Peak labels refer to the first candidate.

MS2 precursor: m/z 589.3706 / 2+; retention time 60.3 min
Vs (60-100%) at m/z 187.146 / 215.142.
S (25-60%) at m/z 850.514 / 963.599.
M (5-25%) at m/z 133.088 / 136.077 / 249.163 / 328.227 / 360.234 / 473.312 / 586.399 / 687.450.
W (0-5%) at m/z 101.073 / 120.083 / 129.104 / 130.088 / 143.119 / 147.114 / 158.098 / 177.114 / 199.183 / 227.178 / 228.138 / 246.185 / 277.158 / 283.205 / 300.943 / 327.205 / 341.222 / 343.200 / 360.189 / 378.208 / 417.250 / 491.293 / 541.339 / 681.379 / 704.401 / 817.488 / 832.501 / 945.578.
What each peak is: 147.114 y1; 246.185 y2; 473.312 y4; 586.399 y5; 687.450 y6; 850.514 y7; 963.599 y8; 215.142 b2; 328.227 b3; 491.293 b4; 129.104 y1-H2O; 130.088 y1-NH3; 343.200 y3-NH3; 832.501 y7-H2O; 417.250 y7-NH3++; 187.146 a2; 199.183 LL-CO internal; 227.178 LL internal; 228.138 LN internal; 249.163 LY-CO internal; 277.158 LY internal; 327.205 LNV internal; 341.222 LLN internal; 378.208 LYT internal; 136.077 imm Y
First choice: TLLYTLLNVK, probability 0.99
Mods: none
Precursor error: +12.6 ppm
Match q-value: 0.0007
Residues whose order the peaks leave open: T1-L2, L7-N8

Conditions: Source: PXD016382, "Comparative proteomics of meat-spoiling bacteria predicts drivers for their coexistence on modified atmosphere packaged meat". Sample details: material: bacterial cells; medium: meat simulation medium; time: exponential growth phase. Proteins were cut into peptides with trypsin. The measurements used Q Exactive HF-X as the mass spectrometer and HCD for fragmentation.